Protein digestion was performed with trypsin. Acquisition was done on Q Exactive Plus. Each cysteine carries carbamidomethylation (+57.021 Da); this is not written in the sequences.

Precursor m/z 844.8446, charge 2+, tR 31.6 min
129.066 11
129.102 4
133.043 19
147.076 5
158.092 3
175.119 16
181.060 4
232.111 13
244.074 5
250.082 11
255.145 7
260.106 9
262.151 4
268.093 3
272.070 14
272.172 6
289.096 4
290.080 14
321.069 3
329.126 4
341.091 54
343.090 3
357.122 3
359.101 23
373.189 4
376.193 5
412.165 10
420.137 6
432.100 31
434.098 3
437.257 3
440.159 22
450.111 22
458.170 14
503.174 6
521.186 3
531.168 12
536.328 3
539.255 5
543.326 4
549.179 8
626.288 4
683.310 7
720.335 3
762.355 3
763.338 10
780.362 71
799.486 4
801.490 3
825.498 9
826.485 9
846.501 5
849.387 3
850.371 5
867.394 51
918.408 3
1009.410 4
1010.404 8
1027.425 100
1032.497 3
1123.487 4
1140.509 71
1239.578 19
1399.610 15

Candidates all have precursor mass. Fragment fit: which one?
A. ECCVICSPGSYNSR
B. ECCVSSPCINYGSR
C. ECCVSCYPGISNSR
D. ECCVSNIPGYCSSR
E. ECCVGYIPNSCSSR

A. Compare the matched b and y ions: 15 for A, 8 for B, 9 for C, 8 for D and 8 for E.

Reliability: very strong
Identified fragments: y_1+ +R at 175.119, y_2+ +S at 262.151, y_3+ +N at 376.193, y_4+ +Y at 539.255, y_5+ +S at 626.288, y_6+ +G at 683.310, y_7+ +P at 780.362, y_8+ +S at 867.394, y_9+ +C at 1027.425, y_10+ +I at 1140.509, y_11+ +V at 1239.578, y_12+ +C at 1399.610, b_2+ +EC at 290.080, b_3+ +C at 450.111, b_4+ +V at 549.179, y_1-NH3+ at 158.092, y_7-H2O+ at 762.355, y_7-NH3+ at 763.338, y_8-H2O+ at 849.387, y_8-NH3+ at 850.371, y_9-H2O+ at 1009.410, y_9-NH3+ at 1010.404, y_10-NH3+ at 1123.487, b_2-H2O+ at 272.070, b_3-H2O+ at 432.100, b_4-H2O+ at 531.168, a_4+ at 521.186, internal-CV-CO at 232.111, internal-CV at 260.106, internal-CC at 321.069, internal-CVI at 373.189, internal-CCV at 420.137, imm. C(cam) at 133.043